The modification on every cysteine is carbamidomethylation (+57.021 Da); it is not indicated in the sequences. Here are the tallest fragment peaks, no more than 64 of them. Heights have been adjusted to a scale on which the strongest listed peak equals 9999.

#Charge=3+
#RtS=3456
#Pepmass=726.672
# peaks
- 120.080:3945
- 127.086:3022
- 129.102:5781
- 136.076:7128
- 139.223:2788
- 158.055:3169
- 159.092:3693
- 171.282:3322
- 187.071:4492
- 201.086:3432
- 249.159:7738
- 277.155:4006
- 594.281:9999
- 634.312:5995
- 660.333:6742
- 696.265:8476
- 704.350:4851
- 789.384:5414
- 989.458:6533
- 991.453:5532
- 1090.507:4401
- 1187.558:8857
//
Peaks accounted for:
660.333: y7
789.384: y8 +E
989.458: y10 +AE
1090.507: y11 +T
1187.558: y12 +P
594.281: y12++
696.265: b6
991.453: b9 +PVV
129.102: y1-H2O
187.071: AD internal
201.086: AE internal
120.080: immonium F
First choice: FSGQEM(+15.99)PVVPTAEEAADQAGK
Probability correct: 90%
Intensity explained: 62%; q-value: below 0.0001; Source protein: DnaJ domain-containing protein (TGME49_267430, S8EVU5); Residues: 313-333; Protein's organism: Toxoplasma gondii; Observed mass: 2176.994 Da; Order not shown by the fragments: F1-M6, P7-V9, A12-E13, A15-K21

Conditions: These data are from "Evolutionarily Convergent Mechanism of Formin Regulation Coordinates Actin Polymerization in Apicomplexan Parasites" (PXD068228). The sample derives from Toxoplasma gondii ME49. Sample details: strain: ME49; extract: in-gel tryptic digest. The protein sample was treated with trypsin for digestion. Spectrometer: Orbitrap Eclipse.